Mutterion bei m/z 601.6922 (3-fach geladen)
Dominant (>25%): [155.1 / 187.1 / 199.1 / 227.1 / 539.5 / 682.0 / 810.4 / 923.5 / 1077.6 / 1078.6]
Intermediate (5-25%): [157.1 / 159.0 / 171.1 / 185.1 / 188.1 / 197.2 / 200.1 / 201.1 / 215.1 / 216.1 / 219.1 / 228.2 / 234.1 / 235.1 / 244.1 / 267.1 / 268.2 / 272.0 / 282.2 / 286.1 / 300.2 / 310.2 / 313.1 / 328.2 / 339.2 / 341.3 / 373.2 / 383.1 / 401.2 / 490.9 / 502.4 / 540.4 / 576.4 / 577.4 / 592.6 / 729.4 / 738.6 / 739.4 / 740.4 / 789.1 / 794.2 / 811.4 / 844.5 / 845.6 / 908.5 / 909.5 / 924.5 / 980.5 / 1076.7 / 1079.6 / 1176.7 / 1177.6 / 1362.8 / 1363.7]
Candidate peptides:
- ILTLGEVPK(+8.01)DQVYALK(+8.01)	very high
Mods: a heavy SILAC label on K9 and a heavy SILAC label on K16
Theoretical neutral mass: 1802.0524 Da
Error: +1.3 ppm
Matched intensity: 52%
Bond coverage: 12 of 15
Protein match: Exportin-7 (XPO7, Q9UIA9)
Species: Homo sapiens
Order not fixed by the main ion series: G5-E6, Q11-V12
Peak annotations:
- 1077.6: y9
- 199.1: a2
- 1078.6: y9 13C
- 539.5: y9++
- 227.1: b2
- 155.1: y1
- 682.0: y12++
- 789.1: y14++
- 268.2: y2
- 844.5: y7
- 300.2: a3
- 1362.8: y12
- 502.4: y4
- 328.2: b3
- 310.2: b3-H2O
- 738.6: y13++
- 339.2: y3
- 1363.7: y12 13C
- 729.4: y6
- 1176.7: y10
- 490.9: y8++
- 980.5: y8
- 1177.6: y10 13C

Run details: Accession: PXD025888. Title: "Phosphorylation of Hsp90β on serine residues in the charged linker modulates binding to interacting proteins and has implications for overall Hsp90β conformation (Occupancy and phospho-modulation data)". Sample from Homo sapiens. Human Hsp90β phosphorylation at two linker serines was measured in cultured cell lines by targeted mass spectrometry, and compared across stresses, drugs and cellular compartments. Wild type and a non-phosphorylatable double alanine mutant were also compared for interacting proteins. What were the spectra measured on? Orbitrap Fusion. MS2 resolution: low (0.5 m/z tolerance).